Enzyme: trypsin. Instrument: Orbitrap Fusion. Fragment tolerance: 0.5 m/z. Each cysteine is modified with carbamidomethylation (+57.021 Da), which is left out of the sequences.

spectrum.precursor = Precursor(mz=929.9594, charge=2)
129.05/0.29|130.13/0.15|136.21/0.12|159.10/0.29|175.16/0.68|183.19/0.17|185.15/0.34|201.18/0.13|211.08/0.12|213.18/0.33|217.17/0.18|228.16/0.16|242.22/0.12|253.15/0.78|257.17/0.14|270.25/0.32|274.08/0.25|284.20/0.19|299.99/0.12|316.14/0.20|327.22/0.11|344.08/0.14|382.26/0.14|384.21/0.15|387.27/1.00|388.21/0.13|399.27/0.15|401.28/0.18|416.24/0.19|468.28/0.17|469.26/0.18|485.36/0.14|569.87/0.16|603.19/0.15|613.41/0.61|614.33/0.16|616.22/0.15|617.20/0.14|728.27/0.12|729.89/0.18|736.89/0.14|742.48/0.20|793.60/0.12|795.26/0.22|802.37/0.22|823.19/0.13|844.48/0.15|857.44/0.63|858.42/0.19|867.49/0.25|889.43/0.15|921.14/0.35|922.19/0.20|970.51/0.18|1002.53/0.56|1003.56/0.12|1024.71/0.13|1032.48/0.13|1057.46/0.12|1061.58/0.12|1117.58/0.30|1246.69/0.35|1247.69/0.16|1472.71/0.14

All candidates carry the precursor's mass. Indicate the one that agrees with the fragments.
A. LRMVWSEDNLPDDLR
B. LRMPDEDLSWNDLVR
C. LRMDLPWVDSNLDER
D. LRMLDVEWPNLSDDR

B
b and y ion matches: 6 for A, 22 for B, 6 for C and 9 for D.

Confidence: almost certain, 99%
Interpreted peaks: y1 at 175.16, y2 at 274.08, y3 at 387.27, y6 at 802.37, y7 at 889.43, y8 at 1002.53, y9 at 1117.58, y10 at 1246.69, y12++ at 729.89, b2 at 270.25, b3 at 401.28, b5 at 613.41, b6 at 742.48, b7 at 857.44, b8 at 970.51, b9 at 1057.46, b12 at 1472.71, b12++ at 736.89, b13++ at 793.60, y2-NH3 at 257.17, y4-NH3 at 485.36, b2-NH3 at 253.15, b3-NH3 at 384.21, a2 at 242.22, parent-H2O++ at 921.14, imm W at 159.10, y3 iso1 at 388.21, b5 iso1 at 614.33, b7 iso1 at 858.42, y8 iso1 at 1003.56, y10 iso1 at 1247.69